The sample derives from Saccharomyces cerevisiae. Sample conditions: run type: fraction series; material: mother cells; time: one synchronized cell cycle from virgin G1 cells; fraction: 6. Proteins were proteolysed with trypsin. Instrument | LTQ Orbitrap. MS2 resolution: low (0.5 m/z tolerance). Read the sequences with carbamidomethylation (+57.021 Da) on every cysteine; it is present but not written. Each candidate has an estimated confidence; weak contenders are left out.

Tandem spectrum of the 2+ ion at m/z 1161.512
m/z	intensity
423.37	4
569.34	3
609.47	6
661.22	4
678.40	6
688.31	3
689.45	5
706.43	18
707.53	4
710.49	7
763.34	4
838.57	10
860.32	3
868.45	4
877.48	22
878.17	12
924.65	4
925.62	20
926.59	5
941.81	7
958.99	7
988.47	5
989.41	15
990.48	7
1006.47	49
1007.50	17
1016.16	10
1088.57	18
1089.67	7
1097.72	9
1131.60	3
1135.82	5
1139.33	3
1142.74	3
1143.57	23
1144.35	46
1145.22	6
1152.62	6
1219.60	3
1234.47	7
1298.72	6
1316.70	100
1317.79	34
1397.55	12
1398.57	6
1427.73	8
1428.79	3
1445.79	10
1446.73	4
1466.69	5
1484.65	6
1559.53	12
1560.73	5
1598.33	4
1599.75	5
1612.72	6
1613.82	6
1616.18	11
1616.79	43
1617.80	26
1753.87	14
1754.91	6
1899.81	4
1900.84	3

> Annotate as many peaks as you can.
ion	m/z
y3	423.37
b5	569.34
y5	609.47
a6	678.40
b6-H2O	688.31
b6-NH3	689.45
b6	706.43
b6 isotope	707.53
y6	710.49
b7	763.34
y8	838.57
b8-NH3	860.32
y16-H2O^2+	868.45
b8	877.48
y9	925.62
y9 isotope	926.59
y17^2+	958.99
b9-H2O	988.47
b9-NH3	989.41
b9-NH3 isotope	990.48
b9	1006.47
b9 isotope	1007.50
y18^2+	1016.16
y10	1088.57
y10 isotope	1089.67
y19^2+	1097.72
p-H2O^2+	1152.62
y11	1219.60
b11	1234.47
y12-H2O	1298.72
y12	1316.70
y12 isotope	1317.79
b12	1397.55
b12 isotope	1398.57
y13-H2O	1427.73
y13	1445.79
y13 isotope	1446.73
b13-H2O	1466.69
b13	1484.65
y15-NH3	1599.75
b15	1612.72
b15 isotope	1613.82
y15	1616.79
y15 isotope	1617.80
y16	1753.87
y16 isotope	1754.91
b18	1899.81
b18 isotope	1900.84

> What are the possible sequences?
AGYNYHGNEPMYSGATGEELR(+6)
How sure: 99%
Runners-up: -

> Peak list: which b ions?
b5, b6, b7, b8, b9, b11, b12, b13, b15 and b18.

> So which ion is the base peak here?
Assignment for m/z 1316.70: y12, i.e. the last 12 residues (PMYSGATGEELR), charge 1+.